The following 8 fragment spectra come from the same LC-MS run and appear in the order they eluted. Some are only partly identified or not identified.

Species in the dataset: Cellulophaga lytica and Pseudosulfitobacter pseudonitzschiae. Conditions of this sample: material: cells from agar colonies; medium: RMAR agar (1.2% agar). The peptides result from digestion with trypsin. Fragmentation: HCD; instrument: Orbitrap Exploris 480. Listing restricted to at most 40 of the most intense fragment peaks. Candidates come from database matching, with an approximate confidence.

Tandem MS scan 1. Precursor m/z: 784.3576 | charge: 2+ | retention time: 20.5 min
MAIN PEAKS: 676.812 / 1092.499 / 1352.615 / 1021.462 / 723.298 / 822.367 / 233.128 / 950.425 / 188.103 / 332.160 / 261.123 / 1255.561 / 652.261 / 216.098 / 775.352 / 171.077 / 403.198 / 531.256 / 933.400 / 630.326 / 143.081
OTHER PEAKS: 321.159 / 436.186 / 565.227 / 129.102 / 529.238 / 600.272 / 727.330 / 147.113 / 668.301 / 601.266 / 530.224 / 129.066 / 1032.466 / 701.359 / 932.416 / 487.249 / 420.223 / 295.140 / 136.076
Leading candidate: NTPYAAQVASEDCAK
ID confidence: 0.90
What each peak is:
129.102,y1-H2O
136.076,imm(Y)
143.081,AA internal
147.113,y1
188.103,a2
216.098,b2
233.128,PY-CO internal
261.123,PY internal
295.140,b3-H2O
321.159,y3
332.160,PYA internal
403.198,PYAA internal
436.186,y4
529.238,b5-H2O
530.224,b5-NH3
531.256,PYAAQ internal
565.227,y5
600.272,b6-H2O
601.266,b6-NH3
630.326,PYAAQV internal
652.261,y6
668.301,y13-NH3++
676.812,y13++
723.298,y7
727.330,y14++
775.352,p-H2O++
822.367,y8
932.416,y9-H2O
933.400,y9-NH3
950.425,y9
1021.462,y10
1092.499,y11
1255.561,y12
1352.615,y13

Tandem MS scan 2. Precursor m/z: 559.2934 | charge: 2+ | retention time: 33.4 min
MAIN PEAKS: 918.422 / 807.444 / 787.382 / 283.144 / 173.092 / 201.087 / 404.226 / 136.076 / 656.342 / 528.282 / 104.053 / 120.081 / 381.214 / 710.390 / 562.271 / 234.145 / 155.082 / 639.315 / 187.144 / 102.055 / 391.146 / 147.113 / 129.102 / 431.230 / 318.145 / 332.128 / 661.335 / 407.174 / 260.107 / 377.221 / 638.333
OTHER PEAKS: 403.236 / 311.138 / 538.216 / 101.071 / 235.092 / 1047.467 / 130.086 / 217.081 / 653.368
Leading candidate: YFPGYIMVK
ID confidence: 0.99
What each peak is:
104.053,imm(M)
120.081,imm(F)
129.102,y1-H2O
130.086,y1-NH3
136.076,imm(Y)
147.113,y1
283.144,a2
311.138,b2
318.145,PGY internal
377.221,y3
404.226,y7++
431.230,PGYI internal
562.271,PGYIM internal
653.368,y5
661.335,PGYIMV internal
710.390,y6
807.444,y7

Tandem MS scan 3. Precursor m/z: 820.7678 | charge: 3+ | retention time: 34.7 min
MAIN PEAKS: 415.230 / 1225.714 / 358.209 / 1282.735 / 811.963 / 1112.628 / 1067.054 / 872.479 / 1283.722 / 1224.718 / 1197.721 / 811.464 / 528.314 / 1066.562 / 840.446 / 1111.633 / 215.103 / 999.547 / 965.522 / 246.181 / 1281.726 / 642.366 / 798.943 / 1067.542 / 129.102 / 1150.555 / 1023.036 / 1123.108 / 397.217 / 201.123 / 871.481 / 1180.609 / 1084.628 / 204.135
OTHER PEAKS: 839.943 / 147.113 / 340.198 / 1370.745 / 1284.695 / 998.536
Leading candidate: VDLSDSVFAIEPNKHAVYLDVK isolated at M+1
ID confidence: 0.90
What each peak is:
129.102,y1-H2O
147.113,y1
215.103,b2
246.181,y2
340.198,PNK internal
642.366,y11++
798.943,y14++
872.479,y15++
965.522,y17++
1023.036,y18++
1066.562,y19++
1123.108,y20++
1180.609,y21++
1283.722,y11

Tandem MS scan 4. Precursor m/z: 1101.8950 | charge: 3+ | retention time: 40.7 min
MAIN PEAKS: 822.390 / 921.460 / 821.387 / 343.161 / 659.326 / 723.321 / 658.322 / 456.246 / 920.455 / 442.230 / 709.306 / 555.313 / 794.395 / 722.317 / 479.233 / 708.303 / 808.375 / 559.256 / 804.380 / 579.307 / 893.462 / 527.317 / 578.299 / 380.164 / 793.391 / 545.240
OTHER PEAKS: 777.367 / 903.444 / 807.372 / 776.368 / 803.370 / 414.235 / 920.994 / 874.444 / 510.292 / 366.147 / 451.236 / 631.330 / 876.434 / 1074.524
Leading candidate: VVFTSDNPRTESPSEILKEVEAGVEAQNTR isolated at M+1
ID confidence: 0.50
What each peak is:
578.299,y11-H2O++
658.322,b12-H2O++
874.444,y8
893.462,y16++
1074.524,y10

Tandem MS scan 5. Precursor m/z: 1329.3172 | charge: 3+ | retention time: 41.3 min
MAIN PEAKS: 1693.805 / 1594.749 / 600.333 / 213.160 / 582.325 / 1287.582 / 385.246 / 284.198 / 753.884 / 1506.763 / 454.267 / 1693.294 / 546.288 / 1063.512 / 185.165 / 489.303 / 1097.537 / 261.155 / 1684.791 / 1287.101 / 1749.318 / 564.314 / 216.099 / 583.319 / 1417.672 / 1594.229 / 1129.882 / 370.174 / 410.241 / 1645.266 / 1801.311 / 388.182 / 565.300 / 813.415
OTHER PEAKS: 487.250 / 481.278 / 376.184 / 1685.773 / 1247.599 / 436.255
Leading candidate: VLATSQPTPQEFIGTN[Deamidated]DTFGESGTPAQLMEKYGLDNK
ID confidence: 0.60
Lower-ranked matches: VLATSQPTPQEFIGTNDTFGESGTPAQLMEKYGLDNK isolated at M+1 (prob. 0.05)
Either deamidation, or the instrument picked a heavier isotope.
What each peak is (first sequence):
185.165,a2
213.160,b2
216.099,SQ internal
261.155,y2
284.198,b3
376.184,y3
385.246,b4
388.182,ATSQ internal
410.241,PAQL internal
454.267,b5-H2O
546.288,y5
582.325,b6-H2O
583.319,b6-NH3
600.333,b6
753.884,y13++
1097.537,y9
1287.582,y24++
1417.672,y26++
1506.763,y13
1594.749,y29++
1645.266,y30++
1684.791,y31-H2O++
1693.805,y31++
1749.318,b33++
1801.311,y33++

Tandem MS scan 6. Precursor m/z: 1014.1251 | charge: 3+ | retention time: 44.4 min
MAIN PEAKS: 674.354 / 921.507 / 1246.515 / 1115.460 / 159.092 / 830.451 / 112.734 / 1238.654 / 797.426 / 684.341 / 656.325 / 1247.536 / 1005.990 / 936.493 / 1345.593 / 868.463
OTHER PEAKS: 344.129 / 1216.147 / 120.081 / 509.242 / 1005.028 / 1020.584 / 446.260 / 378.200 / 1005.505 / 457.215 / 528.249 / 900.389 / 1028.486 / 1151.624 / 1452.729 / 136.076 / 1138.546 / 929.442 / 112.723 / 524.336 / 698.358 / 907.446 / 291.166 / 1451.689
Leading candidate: VNEKWGNFYSVGGAWVMSQEDFMSGSK
ID confidence: 0.90
What each peak is:
120.081,imm(F)
136.076,imm(Y)
159.092,imm(W)
291.166,y3
378.200,y4
509.242,y5
900.389,y8
1115.460,y10
1138.546,b9
1246.515,y11
1345.593,y12

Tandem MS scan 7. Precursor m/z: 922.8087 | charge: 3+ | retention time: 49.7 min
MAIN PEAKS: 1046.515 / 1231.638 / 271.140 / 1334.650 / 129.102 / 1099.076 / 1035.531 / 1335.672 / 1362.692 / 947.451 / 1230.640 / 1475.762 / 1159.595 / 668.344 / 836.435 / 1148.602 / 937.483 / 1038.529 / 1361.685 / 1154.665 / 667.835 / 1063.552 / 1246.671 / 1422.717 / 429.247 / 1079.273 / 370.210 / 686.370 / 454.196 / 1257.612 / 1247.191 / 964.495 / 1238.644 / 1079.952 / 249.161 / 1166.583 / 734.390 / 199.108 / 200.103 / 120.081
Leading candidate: YLAVAESGLQNVVSPAGATGFWQIMR isolated at M+1
ID confidence: 0.50
Lower-ranked matches: YLAVAESGLQN[Deamidated]VVSPAGATGFWQIMR (prob. 0.10)
Either deamidation, or the instrument picked a heavier isotope.
What each peak is (first sequence):
120.081,imm(F)
249.161,a2
429.247,b4-H2O
667.835,y12++
937.483,y7
1038.529,y8
1166.583,y10
1334.650,y12

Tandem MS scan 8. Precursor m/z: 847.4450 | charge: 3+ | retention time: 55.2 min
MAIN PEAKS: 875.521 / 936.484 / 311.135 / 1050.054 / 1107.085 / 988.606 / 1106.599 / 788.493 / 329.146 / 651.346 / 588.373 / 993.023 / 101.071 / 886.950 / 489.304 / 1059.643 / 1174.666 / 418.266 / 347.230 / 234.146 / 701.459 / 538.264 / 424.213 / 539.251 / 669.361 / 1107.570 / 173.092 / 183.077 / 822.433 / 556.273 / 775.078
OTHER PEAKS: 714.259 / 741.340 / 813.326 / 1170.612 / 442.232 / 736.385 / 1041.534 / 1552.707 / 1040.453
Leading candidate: no reliable match